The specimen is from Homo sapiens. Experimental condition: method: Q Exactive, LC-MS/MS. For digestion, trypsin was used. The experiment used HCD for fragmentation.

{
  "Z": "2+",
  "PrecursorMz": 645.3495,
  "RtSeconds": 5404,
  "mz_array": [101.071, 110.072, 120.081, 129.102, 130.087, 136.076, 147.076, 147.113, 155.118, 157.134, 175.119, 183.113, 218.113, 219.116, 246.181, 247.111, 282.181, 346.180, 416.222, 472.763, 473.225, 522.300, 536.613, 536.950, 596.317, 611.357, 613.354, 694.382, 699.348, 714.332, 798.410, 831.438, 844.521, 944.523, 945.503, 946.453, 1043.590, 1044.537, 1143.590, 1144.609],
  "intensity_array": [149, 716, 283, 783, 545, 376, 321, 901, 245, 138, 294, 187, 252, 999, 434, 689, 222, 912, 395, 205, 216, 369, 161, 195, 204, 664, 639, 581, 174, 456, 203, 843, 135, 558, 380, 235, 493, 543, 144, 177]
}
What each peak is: 147.113 y1 +K, 246.181 y2 +V, 694.382 y6, 831.438 y7 +H, 416.222 y7^2, 944.523 y8 +L, 472.763 y8^2, 1043.590 y9 +V, 522.300 y9^2, 247.111 b2 +M[Oxidation]V, 346.180 b3 +V, 596.317 b5 +LH, 473.225 b8^2 +GYE, 1143.590 b10 +VV, 129.102 y1-H2O, 130.087 y1-NH3, 183.113 b2-CH4SO, 282.181 b3-CH4SO, 219.116 a2, 613.354 p-CH4SO^2, 110.072 immonium H, 136.076 immonium Y
Putative IDs:
  M[Oxidation]VVLHGYEVVK, very strong
Mods: oxidation on M1
Chemical formula: C59H96N14O16S
Bond coverage: 7 of 10
Protein match: Cytochrome P450 2C19 (CYP2C19, P33261)
Protein positions: 74-84
Taxon: Homo sapiens
Neutral mass: 1288.684 Da
Stretches of unproven order: M1-V2, G6-E8